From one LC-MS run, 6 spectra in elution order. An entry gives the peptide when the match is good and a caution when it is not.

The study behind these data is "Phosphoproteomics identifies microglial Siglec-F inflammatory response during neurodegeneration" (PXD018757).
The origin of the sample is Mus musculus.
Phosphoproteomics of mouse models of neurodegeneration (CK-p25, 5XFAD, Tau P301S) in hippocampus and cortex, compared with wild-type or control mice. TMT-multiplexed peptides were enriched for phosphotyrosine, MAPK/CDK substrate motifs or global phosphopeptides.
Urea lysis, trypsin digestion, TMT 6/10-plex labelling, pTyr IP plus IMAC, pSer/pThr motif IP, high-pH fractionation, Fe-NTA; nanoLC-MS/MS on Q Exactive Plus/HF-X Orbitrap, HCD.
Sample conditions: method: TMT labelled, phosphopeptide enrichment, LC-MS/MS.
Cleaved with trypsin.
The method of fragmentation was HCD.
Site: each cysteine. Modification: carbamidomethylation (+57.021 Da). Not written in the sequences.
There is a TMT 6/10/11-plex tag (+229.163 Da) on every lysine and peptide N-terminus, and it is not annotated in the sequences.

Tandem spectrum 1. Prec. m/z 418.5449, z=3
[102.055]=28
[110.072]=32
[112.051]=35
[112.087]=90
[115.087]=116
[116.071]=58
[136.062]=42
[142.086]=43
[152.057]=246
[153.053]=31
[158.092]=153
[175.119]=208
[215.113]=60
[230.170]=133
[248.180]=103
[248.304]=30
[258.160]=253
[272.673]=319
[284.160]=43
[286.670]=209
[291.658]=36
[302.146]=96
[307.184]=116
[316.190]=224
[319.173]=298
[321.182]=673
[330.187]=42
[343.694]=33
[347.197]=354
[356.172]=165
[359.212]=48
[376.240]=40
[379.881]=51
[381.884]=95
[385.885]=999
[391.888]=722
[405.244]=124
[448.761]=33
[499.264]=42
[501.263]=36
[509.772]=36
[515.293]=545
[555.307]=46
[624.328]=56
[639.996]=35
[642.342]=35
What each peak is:
- 385.885: precursor-H3PO4+++
- 321.182: b4-H3PO4++
- 515.293: y5
- 319.173: y3
- 258.160: b2++
- 286.670: b3++
- 175.119: y1
- 158.092: y1-NH3
- 230.170: tag ion
- 302.146: y3-NH3
- 112.087: immonium R-NH3
- 215.113: y2-NH3
- 359.212: b1
- 555.307: b3-NH3
- 284.160: internal PVS
- 102.055: immonium E
Best candidate: ERGS[+79.9663]PVSGR - very high
Molecular formula: C45[13C]4H86N16[15N]O19P
Calculated monoisotopic mass: 1252.6128 Da
Protein: Brefeldin A-inhibited guanine nucleotide-exchange protein 2 (Arfgef2, A2A5R2)
Location: 273-281
Taxon: Mus musculus

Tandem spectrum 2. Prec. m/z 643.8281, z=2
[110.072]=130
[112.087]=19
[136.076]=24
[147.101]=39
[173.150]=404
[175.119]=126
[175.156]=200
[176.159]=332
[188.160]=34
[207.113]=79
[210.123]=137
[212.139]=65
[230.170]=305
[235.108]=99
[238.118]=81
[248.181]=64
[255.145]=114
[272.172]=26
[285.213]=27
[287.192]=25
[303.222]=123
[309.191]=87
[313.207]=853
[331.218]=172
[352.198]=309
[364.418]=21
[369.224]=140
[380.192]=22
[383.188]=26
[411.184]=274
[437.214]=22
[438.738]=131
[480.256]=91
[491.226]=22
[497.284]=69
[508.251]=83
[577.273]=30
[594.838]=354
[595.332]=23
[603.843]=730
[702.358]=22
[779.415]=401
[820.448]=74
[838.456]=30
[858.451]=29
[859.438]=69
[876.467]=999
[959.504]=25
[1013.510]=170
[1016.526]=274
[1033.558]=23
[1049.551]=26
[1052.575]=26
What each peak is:
- 876.467: y9
- 779.415: y8
- 594.838: precursor-H3PO4++
- 352.198: y3-NH3
- 230.170: tag ion
- 411.184: b1
- 369.224: y3
- 438.738: y9++
- 175.119: y1
- 255.145: y2-NH3
- 480.256: y5-NH3
- 508.251: internal PPANGA
- 820.448: b7-H3PO4
- 497.284: y5
- 859.438: y9-NH3
- 272.172: y2
- 383.188: a1
- 437.214: internal PPANG
- 380.192: internal PPAN
- 112.087: immonium R-NH3
Best candidate: T[+79.9663]PPANGAPPR - very high
Molecular formula: C50[13C]4H89N15[15N]O18P
Calculated monoisotopic mass: 1285.6383 Da
Protein: Proline-rich transmembrane protein 2 (Prrt2, E9PUL5)
Location: 214-223
Taxon: Mus musculus

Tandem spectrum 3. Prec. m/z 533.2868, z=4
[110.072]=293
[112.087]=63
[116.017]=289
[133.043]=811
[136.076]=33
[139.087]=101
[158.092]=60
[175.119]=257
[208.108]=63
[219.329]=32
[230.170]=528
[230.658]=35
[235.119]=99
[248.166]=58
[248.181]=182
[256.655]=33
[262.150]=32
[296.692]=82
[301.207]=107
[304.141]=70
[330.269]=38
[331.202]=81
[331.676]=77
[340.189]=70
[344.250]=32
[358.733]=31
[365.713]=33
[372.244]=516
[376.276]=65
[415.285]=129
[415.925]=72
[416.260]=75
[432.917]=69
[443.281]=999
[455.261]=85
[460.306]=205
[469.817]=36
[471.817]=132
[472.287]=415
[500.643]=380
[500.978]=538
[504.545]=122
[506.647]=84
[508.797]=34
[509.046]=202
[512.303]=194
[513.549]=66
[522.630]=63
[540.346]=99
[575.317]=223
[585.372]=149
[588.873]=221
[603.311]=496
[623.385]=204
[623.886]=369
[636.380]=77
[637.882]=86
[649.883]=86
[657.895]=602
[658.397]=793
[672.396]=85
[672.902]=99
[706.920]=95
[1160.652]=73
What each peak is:
- 443.281: b3
- 133.043: immonium C(cam)
- 230.170: tag ion
- 372.244: b2
- 603.311: b4
- 472.287: y4
- 110.072: immonium H
- 175.119: y1
- 575.317: a4
- 588.873: y8++
- 623.385: y9-H3PO4++
- 585.372: y5
- 471.817: y6++
- 415.285: a3
- 301.207: b1
- 540.346: y7++
- 455.261: y4-NH3
- 112.087: immonium R-NH3
- 158.092: y1-NH3
- 508.797: precursor-H3PO4++++
- 344.250: a2
- 262.150: y2
Best candidate: AAACPSS[+79.9663]PHKIPLSR - very high
Molecular formula: C84[13C]8H155N24[15N]2O27PS
Calculated monoisotopic mass: 2129.1222 Da
Protein: SLIT-ROBO Rho GTPase-activating protein 3 (Srgap3, Q812A2)
Location: 889-903
Taxon: Mus musculus

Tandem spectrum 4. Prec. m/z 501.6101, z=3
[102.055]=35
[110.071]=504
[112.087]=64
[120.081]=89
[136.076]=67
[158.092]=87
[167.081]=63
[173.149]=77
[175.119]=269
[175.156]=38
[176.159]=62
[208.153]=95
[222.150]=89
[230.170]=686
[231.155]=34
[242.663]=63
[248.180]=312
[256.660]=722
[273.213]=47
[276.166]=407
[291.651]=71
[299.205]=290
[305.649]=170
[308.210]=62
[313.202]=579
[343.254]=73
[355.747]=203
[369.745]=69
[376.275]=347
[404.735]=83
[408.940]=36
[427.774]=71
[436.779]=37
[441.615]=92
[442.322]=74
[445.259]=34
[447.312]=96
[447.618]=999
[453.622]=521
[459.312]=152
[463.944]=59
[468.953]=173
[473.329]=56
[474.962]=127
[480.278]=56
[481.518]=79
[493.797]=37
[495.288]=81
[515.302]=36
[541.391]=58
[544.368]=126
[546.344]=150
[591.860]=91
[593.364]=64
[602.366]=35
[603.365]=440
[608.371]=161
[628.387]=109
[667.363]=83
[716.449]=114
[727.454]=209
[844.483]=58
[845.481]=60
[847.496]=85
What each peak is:
- 256.660: b3-H3PO4++
- 230.170: tag ion
- 313.202: b4-H3PO4++
- 603.365: y4-CH4SO
- 376.275: y1
- 468.953: precursor-H3PO4+++
- 305.649: b3++
- 459.312: y2-CH4SO
- 546.344: y3-CH4SO
- 716.449: y5-CH4SO
- 222.150: b2++
- 667.363: y4
- 369.745: b5-H3PO4++
- 112.087: immonium R-NH3
- 480.278: precursor-CH4SO+++
Best candidate: RGS[+79.9663]LLGSM[+15.9949]K - very high
Molecular formula: C55[13C]8H114N15[15N]2O20PS
Calculated monoisotopic mass: 1501.8093 Da
Protein: Junctophilin-1 (Jph1, Q9ET80)
Location: 214-222
Taxon: Mus musculus

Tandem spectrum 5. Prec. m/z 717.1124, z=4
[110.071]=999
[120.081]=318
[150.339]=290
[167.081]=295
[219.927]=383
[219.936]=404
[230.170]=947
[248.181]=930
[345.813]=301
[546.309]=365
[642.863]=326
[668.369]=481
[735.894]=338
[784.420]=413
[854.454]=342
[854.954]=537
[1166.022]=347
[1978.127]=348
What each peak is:
- 230.170: tag ion
- 854.954: y15-H3PO4++ iso1
- 784.420: y13++
- 546.309: b4
- 854.454: y15-H3PO4++
- 735.894: y12++
- 642.863: y10++
Best candidate: ASSATDGQLAS[+79.9663]PGENGEVRPGQAK - low

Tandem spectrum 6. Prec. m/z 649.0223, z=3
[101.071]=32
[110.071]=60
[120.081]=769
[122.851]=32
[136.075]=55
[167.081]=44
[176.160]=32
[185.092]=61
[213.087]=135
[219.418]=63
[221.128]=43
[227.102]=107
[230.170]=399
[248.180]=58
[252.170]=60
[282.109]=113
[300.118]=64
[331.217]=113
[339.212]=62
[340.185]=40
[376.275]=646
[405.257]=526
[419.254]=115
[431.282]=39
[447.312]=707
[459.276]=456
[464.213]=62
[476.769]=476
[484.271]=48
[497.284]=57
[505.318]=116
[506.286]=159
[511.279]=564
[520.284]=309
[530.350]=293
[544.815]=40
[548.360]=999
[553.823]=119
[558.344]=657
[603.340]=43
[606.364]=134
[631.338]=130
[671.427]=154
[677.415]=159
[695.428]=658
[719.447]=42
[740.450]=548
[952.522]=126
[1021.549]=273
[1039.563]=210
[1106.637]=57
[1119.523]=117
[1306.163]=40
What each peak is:
- 548.360: y3
- 120.081: immonium F
- 447.312: y2
- 695.428: y4
- 558.344: b3
- 376.275: y1
- 740.450: b5-H3PO4
- 459.276: b2
- 230.170: tag ion
- 530.350: a3
- 1039.563: b8-H3PO4
- 677.415: y4-H2O
- 671.427: b4
- 213.087: internal PD
- 952.522: b7-H3PO4
- 1119.523: b8-H2O
- 331.217: b1
- 282.109: internal PDS-H2O
- 300.118: internal PDS
- 339.212: y4-H2O++
- 185.092: internal PD-CO
- 431.282: a2
- 101.071: immonium Q
Best candidate: TQVLS[+79.9663]PDSLFTAK - very high
Molecular formula: C79[13C]8H144N17[15N]2O28P
Calculated monoisotopic mass: 1944.0375 Da
Protein: Afadin (Afdn, Q9QZQ1)
Location: 1715-1727
Taxon: Mus musculus